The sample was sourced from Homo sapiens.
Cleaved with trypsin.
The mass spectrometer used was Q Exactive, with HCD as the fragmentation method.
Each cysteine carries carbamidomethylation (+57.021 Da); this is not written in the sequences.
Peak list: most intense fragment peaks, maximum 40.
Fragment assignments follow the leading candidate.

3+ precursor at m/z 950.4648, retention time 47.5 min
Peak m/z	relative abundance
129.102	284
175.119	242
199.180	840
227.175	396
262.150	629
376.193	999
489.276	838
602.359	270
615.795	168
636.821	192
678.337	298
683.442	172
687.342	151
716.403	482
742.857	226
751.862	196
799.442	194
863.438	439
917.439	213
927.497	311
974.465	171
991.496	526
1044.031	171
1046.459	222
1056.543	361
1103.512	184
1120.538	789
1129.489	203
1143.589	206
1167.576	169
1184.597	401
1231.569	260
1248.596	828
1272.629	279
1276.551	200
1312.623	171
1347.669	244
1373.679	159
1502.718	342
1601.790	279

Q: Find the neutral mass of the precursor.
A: 2848.373 Da, where the mass equals 3 times (m/z − 1.00728).

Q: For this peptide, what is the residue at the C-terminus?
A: Arginine, symbol R.

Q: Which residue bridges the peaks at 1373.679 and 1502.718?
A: Gap 129.039: glutamate (E), residue mass 129.043.

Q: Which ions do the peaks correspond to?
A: y1 +R = 175.119, y2 +S = 262.150, y3 +N = 376.193, y4 +L = 489.276, y5 +L = 602.359, y6 +N = 716.403, y7 +M[Oxidation] = 863.438, y8 +Q = 991.496, y9 +E = 1120.538, y10 +Q = 1248.596, y11 +V = 1347.669, b2 +LI = 227.175, b7 = 683.442, b11 = 1143.589, b12 +E = 1272.629, b12++ = 636.821, b13 +T = 1373.679, b13++ = 687.342, b14 +E = 1502.718, b14++ = 751.862, b15 +V = 1601.790, y7-CH4SO = 799.442, y8-CH4SO = 927.497, y8-NH3 = 974.465, y9-CH4SO = 1056.543, y9-NH3 = 1103.512, y10-CH4SO = 1184.597, y10-NH3 = 1231.569, y10-H2O++ = 615.795, b13-H2O++ = 678.337, b14-H2O++ = 742.857, a2 = 199.180

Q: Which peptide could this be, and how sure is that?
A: LIGTGKLSEDEETEVQEQM[Oxidation]NLLNSR 99%

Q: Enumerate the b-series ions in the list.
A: b2, b7, b11, b12, b13, b14 and b15.

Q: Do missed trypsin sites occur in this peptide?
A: 1: after K6.

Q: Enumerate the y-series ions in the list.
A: y1, y2, y3, y4, y5, y6, y7, y8, y9, y10 and y11.